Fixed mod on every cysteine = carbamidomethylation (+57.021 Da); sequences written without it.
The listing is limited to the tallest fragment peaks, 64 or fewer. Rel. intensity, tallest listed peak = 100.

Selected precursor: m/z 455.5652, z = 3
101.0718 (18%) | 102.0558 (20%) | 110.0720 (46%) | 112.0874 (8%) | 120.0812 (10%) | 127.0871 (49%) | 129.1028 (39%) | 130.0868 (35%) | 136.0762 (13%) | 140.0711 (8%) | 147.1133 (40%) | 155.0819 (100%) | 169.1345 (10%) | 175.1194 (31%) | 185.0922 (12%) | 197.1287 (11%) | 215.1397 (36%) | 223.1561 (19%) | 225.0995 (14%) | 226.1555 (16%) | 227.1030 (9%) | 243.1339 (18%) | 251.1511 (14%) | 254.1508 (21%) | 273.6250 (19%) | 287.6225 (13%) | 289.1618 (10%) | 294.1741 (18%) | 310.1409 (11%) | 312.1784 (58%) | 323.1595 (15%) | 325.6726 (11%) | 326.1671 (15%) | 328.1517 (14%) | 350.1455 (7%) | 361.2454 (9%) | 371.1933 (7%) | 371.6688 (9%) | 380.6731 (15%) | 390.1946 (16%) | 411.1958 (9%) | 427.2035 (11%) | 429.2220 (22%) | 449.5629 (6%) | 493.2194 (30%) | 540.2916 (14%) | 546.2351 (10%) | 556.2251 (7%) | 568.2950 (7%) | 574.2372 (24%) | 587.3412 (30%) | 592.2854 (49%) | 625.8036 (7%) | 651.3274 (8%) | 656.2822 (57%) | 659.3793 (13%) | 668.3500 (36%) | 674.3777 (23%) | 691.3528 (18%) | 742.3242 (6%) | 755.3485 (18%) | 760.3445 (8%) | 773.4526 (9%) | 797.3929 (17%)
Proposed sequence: ETHSHVSPETIK
Chance of being right: 90%
Not ruled out: none close
Molecular formula: C58H93N17O21
Monoisotopic mass: 1363.6732 Da
Precursor mass error: +0.4 ppm
Matched intensity: 28%
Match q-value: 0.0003
Protein: RAS guanyl-releasing protein 2 (RASGRP2, Q7LDG7)
Position in protein: 260-271
Measured neutral mass: 1363.674 Da
Annotated peaks: 102.0558 [a1], 110.0720 [imm H], 129.1028 [y1-18], 130.0868 [y1-17], 147.1133 [y1], 287.6225 [b5-18^2+], 294.1741 [y5^2+], 310.1409 [internal-PET-18], 328.1517 [internal-PET], 350.1455 [b3-18], 361.2454 [y3], 380.6731 [b7-18^2+], 449.5629 [precursor-18^3+], 574.2372 [b5-18], 587.3412 [y5], 674.3777 [y6], 760.3445 [b7-18]

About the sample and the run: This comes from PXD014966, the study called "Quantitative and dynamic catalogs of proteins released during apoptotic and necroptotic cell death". The sample derives from Homo sapiens. Sample conditions: time: 7 h; method: label-free. The digestion used trypsin. The method of fragmentation was HCD.